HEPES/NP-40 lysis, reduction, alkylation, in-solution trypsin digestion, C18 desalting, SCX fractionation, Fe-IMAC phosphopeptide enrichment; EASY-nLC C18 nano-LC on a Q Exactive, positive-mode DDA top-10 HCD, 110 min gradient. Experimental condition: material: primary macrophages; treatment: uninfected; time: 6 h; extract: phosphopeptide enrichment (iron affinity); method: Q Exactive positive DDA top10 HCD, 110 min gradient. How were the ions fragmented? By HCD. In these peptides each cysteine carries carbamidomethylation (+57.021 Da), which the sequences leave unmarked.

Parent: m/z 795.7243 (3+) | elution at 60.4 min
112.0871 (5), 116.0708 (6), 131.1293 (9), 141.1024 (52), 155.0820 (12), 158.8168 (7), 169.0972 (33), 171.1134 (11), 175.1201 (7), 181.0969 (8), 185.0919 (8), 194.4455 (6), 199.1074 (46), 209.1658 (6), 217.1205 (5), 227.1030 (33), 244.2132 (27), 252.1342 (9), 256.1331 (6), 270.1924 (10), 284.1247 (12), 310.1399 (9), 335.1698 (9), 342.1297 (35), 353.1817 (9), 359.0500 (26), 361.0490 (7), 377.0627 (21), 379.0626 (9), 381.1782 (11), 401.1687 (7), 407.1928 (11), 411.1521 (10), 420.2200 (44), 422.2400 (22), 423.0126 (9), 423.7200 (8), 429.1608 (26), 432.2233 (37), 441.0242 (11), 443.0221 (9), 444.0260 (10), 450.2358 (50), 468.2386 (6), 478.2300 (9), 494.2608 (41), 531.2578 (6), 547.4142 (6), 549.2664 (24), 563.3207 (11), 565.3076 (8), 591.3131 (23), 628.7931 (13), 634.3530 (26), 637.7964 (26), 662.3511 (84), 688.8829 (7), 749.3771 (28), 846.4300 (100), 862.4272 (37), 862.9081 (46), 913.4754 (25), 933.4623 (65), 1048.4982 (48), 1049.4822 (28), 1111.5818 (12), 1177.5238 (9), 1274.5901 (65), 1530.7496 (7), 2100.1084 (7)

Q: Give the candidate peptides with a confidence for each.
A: {"APPPDALPPGPTPEDSPSLETGSR": 0.99}

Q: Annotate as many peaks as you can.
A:
112.0871 imm. R-NH3
141.1024 a2
155.0820 int PG
169.0972 b2
171.1134 int PT-CO
175.1201 y1
181.0969 int PT-H2O
185.0919 int SP
199.1074 int PT
227.1030 int PE
252.1342 int PPG
284.1247 int PDA
310.1399 int PPD
342.1297 int PED
353.1817 int PGPT
381.1782 int PPDA
407.1928 int PPPD
420.2200 y4
423.7200 y8 2+
429.1608 int PEDS
450.2358 a5
478.2300 b5
494.2608 int PPDAL
531.2578 b6-H2O
549.2664 b6
591.3131 int PPPDAL
628.7931 y12-H2O 2+
634.3530 a7
637.7964 y12 2+
662.3511 b7
749.3771 y7
846.4300 y8
913.4754 b10
933.4623 y9
1048.4982 y10
1111.5818 b12
1177.5238 y11
1274.5901 y12